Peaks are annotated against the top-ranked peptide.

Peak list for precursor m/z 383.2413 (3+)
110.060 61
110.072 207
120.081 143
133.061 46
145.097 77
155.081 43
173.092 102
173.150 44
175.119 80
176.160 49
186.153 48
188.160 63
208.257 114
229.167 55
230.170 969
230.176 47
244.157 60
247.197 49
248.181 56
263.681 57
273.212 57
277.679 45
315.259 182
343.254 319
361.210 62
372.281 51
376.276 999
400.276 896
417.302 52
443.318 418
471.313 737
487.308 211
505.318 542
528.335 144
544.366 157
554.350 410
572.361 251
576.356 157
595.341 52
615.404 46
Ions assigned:
- internal-AT-CO, 145.097
- internal-AT-H2O, 155.081
- internal-AT, 173.092
- cleaved tag, 230.170
- y2-H2O²⁺, 244.157
- a1, 315.259
- b1, 343.254
- a2, 372.281
- y1, 376.276
- b2, 400.276
- a3, 443.318
- b3, 471.313
- y2-H2O, 487.308
- y2, 505.318
- a4, 544.366
- b4-H2O, 554.350
- b4, 572.361
- y3, 576.356
Rank 1: [TMT6plex]-LGATAEK[TMT6plex] 99%
Modifications: a TMT 6/10/11-plex tag on the N-terminus and a TMT 6/10/11-plex tag on K7
Elemental formula: C45[13C]8H92N10[15N]2O15
Explained intensity: 81%
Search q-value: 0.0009
Protein: Vinculin (VCL, P18206)
Organism: Homo sapiens
Measured neutral mass: 1146.702 Da
Stretches of unproven order: none

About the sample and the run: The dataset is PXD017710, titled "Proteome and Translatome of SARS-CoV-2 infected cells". Organism of origin: Homo sapiens. Conditions of this sample: run type: fraction series; material: cells; fraction: 4. Cleaved with trypsin. The mass spectrometer used was Q Exactive HF, with HCD as the fragmentation method.